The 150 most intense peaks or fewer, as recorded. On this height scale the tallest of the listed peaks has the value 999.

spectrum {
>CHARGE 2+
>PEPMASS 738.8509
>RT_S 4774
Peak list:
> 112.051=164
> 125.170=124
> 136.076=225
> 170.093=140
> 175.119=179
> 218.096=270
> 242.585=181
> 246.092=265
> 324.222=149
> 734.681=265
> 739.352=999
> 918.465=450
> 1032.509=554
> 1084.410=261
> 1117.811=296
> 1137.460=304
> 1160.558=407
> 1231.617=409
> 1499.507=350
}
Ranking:
1) NMAQNEQEMLIR: 0.90
Calculated mass: 1475.6861 Da | Explained intensity: 42% | Bond coverage: 5 of 11 | Residues the ladder does not order: N1-M2, E6-I11
Peak annotations: 175.119: y1 | 218.096: a2 | 246.092: b2 | 918.465: y7 | 1032.509: y8 | 1160.558: y9 | 1231.617: y10

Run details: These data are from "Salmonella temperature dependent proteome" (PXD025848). Sampled organism(s): Salmonella enterica subsp. enterica serovar Typhimurium str. 14028S. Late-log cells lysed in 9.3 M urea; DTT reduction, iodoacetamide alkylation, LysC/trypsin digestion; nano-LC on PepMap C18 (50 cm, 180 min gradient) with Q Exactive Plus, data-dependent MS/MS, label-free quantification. Sample conditions: strain: 14028s (NCTC 12023); genotype: wild type; material: whole cell lysate; treatment: growth temperature 20 °C; medium: LB medium. Peptides were generated by digestion with trypsin.